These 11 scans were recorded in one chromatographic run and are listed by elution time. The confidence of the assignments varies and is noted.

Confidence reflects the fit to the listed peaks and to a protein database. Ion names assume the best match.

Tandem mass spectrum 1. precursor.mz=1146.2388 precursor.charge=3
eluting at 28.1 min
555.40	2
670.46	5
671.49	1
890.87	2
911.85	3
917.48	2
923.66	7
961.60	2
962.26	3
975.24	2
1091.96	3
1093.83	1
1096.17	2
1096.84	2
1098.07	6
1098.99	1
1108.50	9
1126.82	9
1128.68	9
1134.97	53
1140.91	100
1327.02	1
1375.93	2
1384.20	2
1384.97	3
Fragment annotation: 555.40 -> b5+ | 670.46 -> b6+ | 671.49 -> b6+ isotope | 961.60 -> y27+++ | 1384.20 -> y26++
Candidate peptides:
* KLPSEDDEAEELKALSPAESPVVAWSDPTTPK (0.60)

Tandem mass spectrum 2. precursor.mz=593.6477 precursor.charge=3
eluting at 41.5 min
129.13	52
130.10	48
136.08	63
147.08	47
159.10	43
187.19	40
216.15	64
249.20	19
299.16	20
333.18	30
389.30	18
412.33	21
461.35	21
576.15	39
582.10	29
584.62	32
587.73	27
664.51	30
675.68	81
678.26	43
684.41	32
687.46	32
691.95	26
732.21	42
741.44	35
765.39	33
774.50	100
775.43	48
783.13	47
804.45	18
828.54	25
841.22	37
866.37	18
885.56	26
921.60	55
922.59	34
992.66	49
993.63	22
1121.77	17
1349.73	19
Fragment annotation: 129.13 -> y1-H2O+ | 147.08 -> y1+ | 216.15 -> b2+ | 299.16 -> b3-H2O+ | 389.30 -> y3+ | 412.33 -> b4-H2O+ | 461.35 -> y8++ | 587.73 -> parent-H2O+++ | 675.68 -> y12++ | 687.46 -> y6+ | 732.21 -> y13++ | 774.50 -> y7+ | 775.43 -> y7+ isotope | 921.60 -> y8+ | 922.59 -> y8+ isotope | 992.66 -> y9+ | 993.63 -> y9+ isotope | 1121.77 -> y10+ | 1349.73 -> y12+
Candidate peptides:
* SQTINNEAFSGIKIEK (0.99)
Precursor mass error: +0.1 ppm
Share of listed intensity explained: 52%
Order not shown by the fragments: S1-Q2, G11-K13, I14-E15

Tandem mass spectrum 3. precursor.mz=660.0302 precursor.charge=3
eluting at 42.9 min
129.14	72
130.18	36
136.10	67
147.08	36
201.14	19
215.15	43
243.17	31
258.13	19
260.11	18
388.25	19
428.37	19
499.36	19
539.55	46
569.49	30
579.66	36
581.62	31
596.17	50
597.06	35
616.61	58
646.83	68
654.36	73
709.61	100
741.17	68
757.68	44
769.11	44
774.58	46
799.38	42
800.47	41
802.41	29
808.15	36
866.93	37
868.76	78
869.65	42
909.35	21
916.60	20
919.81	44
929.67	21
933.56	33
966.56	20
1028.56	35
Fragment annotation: no ion series assigned
Candidate peptides: none found

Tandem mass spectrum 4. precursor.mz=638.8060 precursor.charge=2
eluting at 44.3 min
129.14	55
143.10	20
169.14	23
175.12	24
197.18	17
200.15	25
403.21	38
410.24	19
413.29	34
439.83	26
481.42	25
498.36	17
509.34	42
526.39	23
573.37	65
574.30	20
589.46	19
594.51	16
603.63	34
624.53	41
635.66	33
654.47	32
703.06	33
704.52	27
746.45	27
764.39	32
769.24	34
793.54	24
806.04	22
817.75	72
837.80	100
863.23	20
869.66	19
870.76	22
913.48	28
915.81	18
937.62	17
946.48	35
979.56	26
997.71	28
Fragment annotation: no ion series assigned
Candidate peptides: no confident match

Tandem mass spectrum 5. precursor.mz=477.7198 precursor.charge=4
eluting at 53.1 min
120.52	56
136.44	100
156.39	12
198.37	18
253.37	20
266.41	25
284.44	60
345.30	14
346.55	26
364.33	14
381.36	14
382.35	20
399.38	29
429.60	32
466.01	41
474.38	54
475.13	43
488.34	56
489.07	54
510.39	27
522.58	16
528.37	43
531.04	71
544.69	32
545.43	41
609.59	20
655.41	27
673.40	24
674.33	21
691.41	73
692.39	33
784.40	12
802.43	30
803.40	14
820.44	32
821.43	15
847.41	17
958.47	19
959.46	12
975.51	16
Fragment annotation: 544.69 -> b9++ | 609.59 -> b10++ | 673.40 -> y5-H2O+ | 691.41 -> y5+ | 692.39 -> y5+ isotope | 802.43 -> y6-H2O+ | 820.44 -> y6+ | 821.43 -> y6+ isotope
Candidate peptides:
* KQEEQMGEQEEQMRK (0.35)

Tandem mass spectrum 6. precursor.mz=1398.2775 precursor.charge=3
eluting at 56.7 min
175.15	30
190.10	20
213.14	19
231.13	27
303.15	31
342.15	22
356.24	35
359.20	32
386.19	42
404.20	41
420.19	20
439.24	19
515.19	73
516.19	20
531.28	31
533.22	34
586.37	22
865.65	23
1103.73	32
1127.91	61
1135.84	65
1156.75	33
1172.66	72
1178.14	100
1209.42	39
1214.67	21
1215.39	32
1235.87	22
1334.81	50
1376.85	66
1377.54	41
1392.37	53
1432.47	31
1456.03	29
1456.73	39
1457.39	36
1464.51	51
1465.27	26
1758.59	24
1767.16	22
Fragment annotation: no ion series assigned
Candidate peptides: no peptide assigned

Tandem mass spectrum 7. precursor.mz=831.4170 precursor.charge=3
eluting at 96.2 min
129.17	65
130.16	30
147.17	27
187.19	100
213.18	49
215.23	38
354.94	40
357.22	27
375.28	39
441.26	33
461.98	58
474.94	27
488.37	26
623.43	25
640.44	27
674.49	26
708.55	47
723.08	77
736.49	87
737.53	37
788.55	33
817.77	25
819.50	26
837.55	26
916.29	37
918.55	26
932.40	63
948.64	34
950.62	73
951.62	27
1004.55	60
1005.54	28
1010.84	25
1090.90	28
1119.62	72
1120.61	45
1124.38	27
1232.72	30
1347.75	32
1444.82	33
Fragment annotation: 723.08 -> y13++ | 736.49 -> y21+++ | 817.77 -> b17++ | 819.50 -> a9+
Candidate peptides:
* QGTGSLSESSIPSVSDTSTPRRSR (0.60)

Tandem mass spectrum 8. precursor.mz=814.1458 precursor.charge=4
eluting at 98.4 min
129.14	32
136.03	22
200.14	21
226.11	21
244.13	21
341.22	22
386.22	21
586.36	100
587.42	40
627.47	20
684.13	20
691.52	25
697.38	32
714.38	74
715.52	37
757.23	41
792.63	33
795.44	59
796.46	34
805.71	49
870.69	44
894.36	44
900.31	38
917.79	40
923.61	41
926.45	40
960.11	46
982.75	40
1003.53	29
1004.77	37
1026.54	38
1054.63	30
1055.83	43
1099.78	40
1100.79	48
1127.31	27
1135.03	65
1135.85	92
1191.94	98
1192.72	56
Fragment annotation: 129.14 -> y1-H2O+ | 136.03 -> Imm-Y | 226.11 -> b3-H2O+ | 244.13 -> b3+ or y2-H2O+ | 341.22 -> b4-H2O+ | 757.23 -> y20+++ | 870.69 -> y23+++ | 894.36 -> y7+ | 982.75 -> y17++ | 1055.83 -> y18++ | 1099.78 -> y19++ | 1135.03 -> y20++ | 1191.94 -> y21++
Candidate peptides:
* GDADQASNILASFGLSARDLDELSRYPEDK (0.90)
Precursor mass error: +0.2 ppm
Share of listed intensity explained: 32%
Order not shown by the fragments: G1-S7, N8-I9, G14-L23, S24-K30

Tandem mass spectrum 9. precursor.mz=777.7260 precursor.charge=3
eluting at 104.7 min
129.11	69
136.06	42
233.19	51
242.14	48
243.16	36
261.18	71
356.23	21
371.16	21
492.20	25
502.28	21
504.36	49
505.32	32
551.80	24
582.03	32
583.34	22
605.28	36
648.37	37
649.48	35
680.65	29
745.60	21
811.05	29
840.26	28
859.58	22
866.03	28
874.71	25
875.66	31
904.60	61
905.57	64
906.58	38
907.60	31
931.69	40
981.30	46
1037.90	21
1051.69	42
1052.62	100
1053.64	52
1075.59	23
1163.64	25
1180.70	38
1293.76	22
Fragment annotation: no ion series assigned
Candidate peptides: no reliable match

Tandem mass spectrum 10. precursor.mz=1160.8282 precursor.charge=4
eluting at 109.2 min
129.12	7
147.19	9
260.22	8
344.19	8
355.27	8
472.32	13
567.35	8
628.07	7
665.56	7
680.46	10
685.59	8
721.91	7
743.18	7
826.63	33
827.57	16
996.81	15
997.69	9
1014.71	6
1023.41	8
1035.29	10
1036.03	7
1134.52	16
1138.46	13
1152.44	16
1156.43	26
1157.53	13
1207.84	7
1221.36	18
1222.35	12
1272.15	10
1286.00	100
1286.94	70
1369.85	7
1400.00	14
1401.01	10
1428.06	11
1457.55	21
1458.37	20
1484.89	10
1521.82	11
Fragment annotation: no ion series assigned
Candidate peptides: no peptide assigned

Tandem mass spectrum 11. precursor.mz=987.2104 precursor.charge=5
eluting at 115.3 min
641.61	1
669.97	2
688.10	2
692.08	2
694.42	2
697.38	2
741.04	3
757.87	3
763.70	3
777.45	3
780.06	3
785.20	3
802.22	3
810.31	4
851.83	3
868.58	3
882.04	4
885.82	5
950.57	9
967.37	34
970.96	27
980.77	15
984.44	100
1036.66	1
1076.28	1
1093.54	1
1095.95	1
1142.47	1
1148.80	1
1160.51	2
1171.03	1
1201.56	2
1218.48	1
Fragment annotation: no ion series assigned
Candidate peptides: none found

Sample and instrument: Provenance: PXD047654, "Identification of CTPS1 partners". Sample organism: Homo sapiens. Sample conditions: strain: HEK293T; material: cells; extract: GFP-Trap immunoprecipitate, on-bead tryptic digest. The sample was digested using trypsin. Fragmentation by HCD; spectra measured on Orbitrap Fusion. Fragment m/z values are accurate only to about 0.5.